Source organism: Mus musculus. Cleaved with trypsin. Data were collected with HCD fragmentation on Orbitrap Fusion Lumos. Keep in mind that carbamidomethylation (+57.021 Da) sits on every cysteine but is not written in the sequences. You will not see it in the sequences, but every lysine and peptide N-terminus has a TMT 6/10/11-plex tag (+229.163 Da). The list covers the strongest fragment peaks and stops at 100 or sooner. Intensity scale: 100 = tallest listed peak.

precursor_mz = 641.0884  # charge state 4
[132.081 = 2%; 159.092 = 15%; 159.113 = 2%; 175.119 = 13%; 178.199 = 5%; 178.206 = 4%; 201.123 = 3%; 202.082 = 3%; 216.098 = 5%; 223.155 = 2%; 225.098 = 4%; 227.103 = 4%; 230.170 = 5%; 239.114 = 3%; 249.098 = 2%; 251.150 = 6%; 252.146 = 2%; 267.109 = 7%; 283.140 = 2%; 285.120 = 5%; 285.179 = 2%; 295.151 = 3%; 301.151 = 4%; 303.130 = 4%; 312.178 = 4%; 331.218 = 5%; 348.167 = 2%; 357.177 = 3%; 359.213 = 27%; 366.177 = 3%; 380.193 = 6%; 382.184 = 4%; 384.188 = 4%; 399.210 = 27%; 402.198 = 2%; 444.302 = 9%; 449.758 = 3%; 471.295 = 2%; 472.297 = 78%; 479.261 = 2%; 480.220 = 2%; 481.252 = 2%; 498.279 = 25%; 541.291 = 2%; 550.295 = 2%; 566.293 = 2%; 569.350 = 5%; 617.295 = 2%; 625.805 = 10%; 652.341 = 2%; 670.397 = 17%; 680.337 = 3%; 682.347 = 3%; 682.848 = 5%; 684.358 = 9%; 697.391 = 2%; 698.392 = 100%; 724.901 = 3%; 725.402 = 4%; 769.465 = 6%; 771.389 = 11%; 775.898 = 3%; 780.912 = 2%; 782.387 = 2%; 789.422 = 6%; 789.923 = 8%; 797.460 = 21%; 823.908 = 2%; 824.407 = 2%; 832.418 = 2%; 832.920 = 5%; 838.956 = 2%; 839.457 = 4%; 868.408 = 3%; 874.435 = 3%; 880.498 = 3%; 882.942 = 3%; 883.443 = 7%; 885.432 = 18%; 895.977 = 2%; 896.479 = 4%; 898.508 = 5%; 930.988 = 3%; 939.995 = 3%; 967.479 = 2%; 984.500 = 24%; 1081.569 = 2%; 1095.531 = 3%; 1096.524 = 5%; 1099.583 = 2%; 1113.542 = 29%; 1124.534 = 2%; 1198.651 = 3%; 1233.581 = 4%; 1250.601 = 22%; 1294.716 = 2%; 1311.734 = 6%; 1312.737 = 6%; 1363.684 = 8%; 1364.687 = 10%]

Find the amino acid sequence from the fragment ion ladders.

In neutral form, the 4+ precursor at m/z 641.0884 has a mass of 2560.324 Da.

y series (read from the C-terminus; start 19.018, water plus a proton):
y1 175.119: +156.101 = R
y2 312.178: +137.059 = H
y3 399.210: +87.032 = S
y4 498.279: +99.069 = V
y5 684.358: +186.079 = W
y6 771.389: +87.031 = S
y7 885.432: +114.043 = N
y8 984.500: +99.068 = V
y9 1113.542: +129.042 = E
y10 1250.601: +137.059 = H
y11 1363.684: +113.083 = L/I
Step from the final y ion to the whole peptide (MH+): 1197.65 = unidentified residues

b fragments, read from the N-terminus, starting with one proton (1.007):
b1 359.213: +358.206 = E with the terminal +229.16
b2 472.297: +113.084 = L/I
b3 569.350: +97.053 = P
b4 698.392: +129.042 = E
b5 797.460: +99.068 = V
b6 898.508: +101.048 = T
b8 1099.583: +201.075 = a gap that fits N + S (order open)
b9 1198.651: +99.068 = V
b10 1311.734: +113.083 = L/I

Result: ELPEVT[201.075 Da]VLHEVNSWVSHR, incomplete where a mass is shown. I and L are not distinguished.

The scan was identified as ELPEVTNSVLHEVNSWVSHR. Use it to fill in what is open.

201.075 Da is NS, whose residues add up to 201.075.
Total: 2560.324 Da calculated, 2560.324 Da from the precursor.

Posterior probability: 0.99
Peak assignments: y1 at 175.119, y2 at 312.178, y3 at 399.210, y4 at 498.279, y5 at 684.358, y6 at 771.389, y7 at 885.432, y8 at 984.500, y9 at 1113.542, y10 at 1250.601, y10++ at 625.805, y11 at 1363.684, y11++ at 682.347, y14++ at 832.418, y15++ at 882.942, b1 at 359.213, b2 at 472.297, b3 at 569.350, b4 at 698.392, b5 at 797.460, b6 at 898.508, b8 at 1099.583, b9 at 1198.651, b10 at 1311.734, b11++ at 724.901, b12++ at 789.422, b13++ at 838.956, b14++ at 895.977, y2-NH3 at 295.151, y3-NH3 at 382.184, y4-NH3 at 481.252, y7-NH3 at 868.408, y8-NH3 at 967.479, y9-H2O at 1095.531, y9-NH3 at 1096.524, y10-NH3 at 1233.581, y10-NH3++ at 617.295, y14-NH3++ at 823.908, y15-NH3++ at 874.435, b6-H2O at 880.498, b8-H2O at 1081.569, b10-NH3 at 1294.716, b12-NH3++ at 780.912, b15-NH3++ at 930.988, a1 at 331.218, a2 at 444.302, a4 at 670.397, a5 at 769.465, int. VT at 201.123, int. NS at 202.082, int. TN at 216.098, int. LH-CO at 223.155, int. SH at 225.098, int. PE at 227.103, int. HE-CO at 239.114, int. HE-H2O at 249.098, int. LH at 251.150, int. HE at 267.109, int. NSV-H2O at 283.140, int. TNS-H2O at 285.120, int. NSV at 301.151, int. TNS at 303.130, int. HEV-H2O at 348.167, int. HEV at 366.177, int. LHE at 380.193, int. VTNS at 402.198, int. VLHE at 479.261, int. HEVN at 480.220, imm. W at 159.092, cleaved tag at 230.170, y11++ isotope at 682.848, b11++ isotope at 725.402, b12++ isotope at 789.923, y14-NH3++ isotope at 824.407, b13++ isotope at 839.457, y15++ isotope at 883.443, b14++ isotope at 896.479, b10 isotope at 1312.737, y11 isotope at 1364.687